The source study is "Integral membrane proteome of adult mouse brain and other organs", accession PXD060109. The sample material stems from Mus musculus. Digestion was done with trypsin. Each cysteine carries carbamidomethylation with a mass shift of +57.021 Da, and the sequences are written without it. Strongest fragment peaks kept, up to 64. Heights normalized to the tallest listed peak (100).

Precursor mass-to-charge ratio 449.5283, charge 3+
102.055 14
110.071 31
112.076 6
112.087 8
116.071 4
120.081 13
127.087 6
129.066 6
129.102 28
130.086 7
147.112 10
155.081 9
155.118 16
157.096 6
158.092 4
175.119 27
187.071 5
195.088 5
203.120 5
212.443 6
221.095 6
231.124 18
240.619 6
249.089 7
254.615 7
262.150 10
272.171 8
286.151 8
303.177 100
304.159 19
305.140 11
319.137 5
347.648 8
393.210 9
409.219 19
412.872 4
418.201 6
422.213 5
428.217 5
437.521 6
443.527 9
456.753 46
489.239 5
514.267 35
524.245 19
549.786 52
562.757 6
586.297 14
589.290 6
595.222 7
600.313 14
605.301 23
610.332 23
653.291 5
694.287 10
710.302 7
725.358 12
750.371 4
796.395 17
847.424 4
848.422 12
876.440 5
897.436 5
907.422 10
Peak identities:
imm. H 110.071
y1 175.119
y3 409.219
y4 524.245
imm. E 102.055
imm. F 120.081
y2 262.150
b6 694.287
p-H2O^3 443.527
imm. R-NH3 112.087
b6^2 347.648
b4^2 254.615
y6 710.302
y5 653.291
b5^2 319.137
a2 195.088
y1-NH3 158.092
Peptide call: (fo)-GHREEGEDFSR
Certainty: likely
Runners-up: none in contention
Measured neutral mass: 1345.563 Da